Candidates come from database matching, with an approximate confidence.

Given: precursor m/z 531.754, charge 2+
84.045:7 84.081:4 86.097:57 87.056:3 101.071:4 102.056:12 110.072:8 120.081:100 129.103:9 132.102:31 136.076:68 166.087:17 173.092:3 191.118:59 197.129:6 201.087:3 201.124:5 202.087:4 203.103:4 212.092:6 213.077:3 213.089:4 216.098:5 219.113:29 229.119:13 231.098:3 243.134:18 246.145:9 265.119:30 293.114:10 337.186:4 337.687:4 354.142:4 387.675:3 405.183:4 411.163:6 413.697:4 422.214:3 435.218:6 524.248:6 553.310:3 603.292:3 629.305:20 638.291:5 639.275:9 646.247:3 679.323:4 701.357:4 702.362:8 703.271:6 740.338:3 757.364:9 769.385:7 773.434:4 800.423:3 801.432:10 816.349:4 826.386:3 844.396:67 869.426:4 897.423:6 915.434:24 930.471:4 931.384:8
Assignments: {"166.087": "y(1) +F", "629.305": "y(5)", "757.364": "y(6) +Q", "844.396": "y(7) +S", "915.434": "y(8) +A", "219.113": "b(2) +FA", "897.423": "b(8)", "740.338": "y(6)-NH3", "826.386": "y(7)-H2O", "413.697": "y(7)-H2O++", "191.118": "a(2)", "869.426": "a(8)", "216.098": "internal SQ", "84.045": "imm. Q-NH3", "101.071": "imm. Q", "120.081": "imm. F", "136.076": "imm. Y"}
Peptide candidates:
  FASQSRGYF	secure, 99%
Molecular formula: C49H67N13O14; Theoretical neutral mass: 1061.4930 Da; Intensity explained: 54%; Bonds covered: 5 of 8; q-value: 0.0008; Neutral mass: 1061.493 Da

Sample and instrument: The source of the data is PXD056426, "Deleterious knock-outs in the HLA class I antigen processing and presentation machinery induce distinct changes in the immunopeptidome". The sample material stems from Homo sapiens. The sample: strain: HAP1; material: cultured cells; extract: HLA class I immunopeptides (W6/32 immunoprecipitation). A protease was not used on the sample before the peptides were measured. The measurements used Q Exactive HF as the mass spectrometer and HCD for fragmentation.